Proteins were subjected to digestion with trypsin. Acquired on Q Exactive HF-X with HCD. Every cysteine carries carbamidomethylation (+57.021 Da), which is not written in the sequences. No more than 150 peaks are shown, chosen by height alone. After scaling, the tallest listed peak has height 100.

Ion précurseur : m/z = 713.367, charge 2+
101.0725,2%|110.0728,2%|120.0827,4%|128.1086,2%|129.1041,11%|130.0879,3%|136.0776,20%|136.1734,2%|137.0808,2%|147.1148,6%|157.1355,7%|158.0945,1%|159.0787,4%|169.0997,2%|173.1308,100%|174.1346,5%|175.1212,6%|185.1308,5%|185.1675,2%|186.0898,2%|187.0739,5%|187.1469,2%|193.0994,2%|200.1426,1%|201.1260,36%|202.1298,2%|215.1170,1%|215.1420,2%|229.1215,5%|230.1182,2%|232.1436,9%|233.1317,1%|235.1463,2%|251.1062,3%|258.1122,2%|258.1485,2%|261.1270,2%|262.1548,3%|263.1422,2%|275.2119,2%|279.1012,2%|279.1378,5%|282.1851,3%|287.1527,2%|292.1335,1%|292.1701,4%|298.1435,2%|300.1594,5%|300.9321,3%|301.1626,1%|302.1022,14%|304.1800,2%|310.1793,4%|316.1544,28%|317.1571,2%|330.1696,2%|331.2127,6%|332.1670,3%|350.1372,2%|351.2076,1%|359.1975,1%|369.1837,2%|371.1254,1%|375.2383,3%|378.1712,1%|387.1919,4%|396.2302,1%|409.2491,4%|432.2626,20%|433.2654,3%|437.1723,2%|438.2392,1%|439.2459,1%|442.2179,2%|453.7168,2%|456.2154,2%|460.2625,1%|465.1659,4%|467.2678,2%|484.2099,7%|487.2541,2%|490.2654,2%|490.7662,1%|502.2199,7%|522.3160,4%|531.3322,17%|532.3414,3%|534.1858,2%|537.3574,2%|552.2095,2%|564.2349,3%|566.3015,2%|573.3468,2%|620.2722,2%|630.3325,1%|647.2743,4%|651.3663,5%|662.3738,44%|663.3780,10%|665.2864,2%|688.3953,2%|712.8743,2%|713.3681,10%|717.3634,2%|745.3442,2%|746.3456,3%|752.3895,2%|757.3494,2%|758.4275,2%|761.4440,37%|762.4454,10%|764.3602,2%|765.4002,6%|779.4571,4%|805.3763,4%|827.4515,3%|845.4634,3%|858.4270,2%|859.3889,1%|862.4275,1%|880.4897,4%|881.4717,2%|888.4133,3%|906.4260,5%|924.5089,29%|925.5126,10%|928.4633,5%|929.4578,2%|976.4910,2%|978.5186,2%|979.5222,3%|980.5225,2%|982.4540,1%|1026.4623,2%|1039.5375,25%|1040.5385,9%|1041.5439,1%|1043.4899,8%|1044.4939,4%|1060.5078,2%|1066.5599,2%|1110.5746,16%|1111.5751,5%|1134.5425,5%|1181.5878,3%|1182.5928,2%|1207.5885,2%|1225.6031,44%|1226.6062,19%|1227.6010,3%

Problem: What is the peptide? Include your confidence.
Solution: SIDADYVMVTVGR
Match confidence: 99%

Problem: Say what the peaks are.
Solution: 173.13 (a2), 1225.60 (y11), 662.37 (y6), 761.44 (y7), 201.13 (b2), 924.51 (y8), 316.15 (b3), 1039.54 (y9), 136.08 (immonium Y), 432.26 (y4), 1226.61 (y11 isotope), 531.33 (y5), 1110.57 (y10), 302.10 (int. DAD), 663.38 (y6 isotope), 925.51 (y8 isotope), 762.45 (y7 isotope), 713.37 (prec 2+), 232.14 (y2), 1040.54 (y9 isotope), 484.21 (b5-H2O), 502.22 (b5), 175.12 (y1), 331.21 (y3), 1111.58 (y10 isotope), 187.07 (int. DA), 300.16 (int. IDA), 229.12 (int. ID), 174.13 (a2 isotope), 387.19 (b4), 465.17 (int. DADY), 159.08 (int. DA-CO), 647.27 (b6-H2O), 433.27 (y4 isotope), 332.17 (int. MVT), 251.11 (int. DY-CO), 1227.60 (y11 2nd isotope), 746.35 (b7-H2O), 665.29 (b6), 263.14 (int. YV), 317.16 (b3 isotope), 1207.59 (y11-H2O), 279.10 (int. DY), 369.18 (b4-H2O), 202.13 (b2 isotope), 350.14 (int. ADY), 235.15 (int. YV-CO), 298.14 (b3-H2O), 258.15 (int. TVG), 764.36 (b7), 137.08 (immonium Y isotope), 1041.54 (y9 2nd isotope), 158.09 (y1-NH3), 215.12 (y2-NH3), 378.17 (int. DYV), 301.16 (int. IDA isotope), 359.20 (a4)
Apparently also in the isolation window: KYPALNASIDDATQEIVYK, charge 3, m/z 713.71; its peaks: 147.11 (y1), 292.17 (b2), 310.18 (y2), 409.25 (y3), 460.26 (b4), 573.35 (b5), 758.43 (b7), 845.46 (b8), 880.49 (y7), 1066.56 (y9), 1181.59 (y10)